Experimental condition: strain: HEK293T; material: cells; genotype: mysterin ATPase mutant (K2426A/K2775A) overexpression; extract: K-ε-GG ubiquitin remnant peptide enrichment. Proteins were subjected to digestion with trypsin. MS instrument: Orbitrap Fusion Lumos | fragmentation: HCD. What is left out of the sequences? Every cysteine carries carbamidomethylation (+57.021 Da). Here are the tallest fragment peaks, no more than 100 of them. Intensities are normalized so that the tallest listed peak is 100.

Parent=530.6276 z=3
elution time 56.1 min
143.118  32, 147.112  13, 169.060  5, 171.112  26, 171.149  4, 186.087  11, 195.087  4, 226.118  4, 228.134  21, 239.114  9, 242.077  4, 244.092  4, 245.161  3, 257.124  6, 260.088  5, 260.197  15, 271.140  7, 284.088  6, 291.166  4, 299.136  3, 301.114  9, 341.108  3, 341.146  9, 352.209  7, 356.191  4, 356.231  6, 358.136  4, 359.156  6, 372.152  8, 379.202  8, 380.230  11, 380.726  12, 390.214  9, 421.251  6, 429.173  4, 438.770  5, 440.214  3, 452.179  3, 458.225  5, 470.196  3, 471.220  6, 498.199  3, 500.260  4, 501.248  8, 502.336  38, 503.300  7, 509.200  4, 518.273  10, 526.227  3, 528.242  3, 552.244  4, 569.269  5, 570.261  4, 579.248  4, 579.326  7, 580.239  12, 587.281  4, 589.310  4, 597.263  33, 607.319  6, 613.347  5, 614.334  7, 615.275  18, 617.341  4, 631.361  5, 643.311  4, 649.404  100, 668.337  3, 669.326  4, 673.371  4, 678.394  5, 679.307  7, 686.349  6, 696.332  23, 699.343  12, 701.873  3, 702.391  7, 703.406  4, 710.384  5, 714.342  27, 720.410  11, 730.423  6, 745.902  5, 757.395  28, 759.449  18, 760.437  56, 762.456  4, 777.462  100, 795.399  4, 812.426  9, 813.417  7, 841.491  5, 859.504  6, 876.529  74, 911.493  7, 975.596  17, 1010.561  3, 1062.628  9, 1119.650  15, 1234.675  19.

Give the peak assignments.
y1 147.112; y2 260.197; y3 502.336; y4 649.404; y5 777.462; y6 876.529; y6++ 438.770; y7 975.596; y8 1062.628; y9 1119.650; y10 1234.675; y12++ 710.384; y13++ 745.902; b2 171.112; b3 228.134; b4 356.191; b5 471.220; b6 528.242; b7 615.275; b8 714.342; b9 813.417; y5-NH3 760.437; y5-NH3++ 380.726; y6-NH3 859.504; y12-NH3++ 701.873; b7-H2O 597.263; b8-H2O 696.332; b9-H2O 795.399; a2 143.118; a7 587.281; a8 686.349; int(GQ) 186.087; int(DGS-H2O) 242.077; int(QD) 244.092; int(AGQ) 257.124; int(DGS) 260.088; int(GQD) 301.114; int(K[+114.0429]I) 356.231; int(GQDG) 358.136; int(DGSV) 359.156; int(AGQD) 372.152; int(FK[+114.0429]) 390.214; int(FK[+114.0429]I) 503.300; int(QFK[+114.0429]) 518.273; int(VQFK[+114.0429]) 617.341; int(QFK[+114.0429]I) 631.361

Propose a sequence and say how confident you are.
VAGQDGSVVQFK[+114.0429]IK - very high, 99%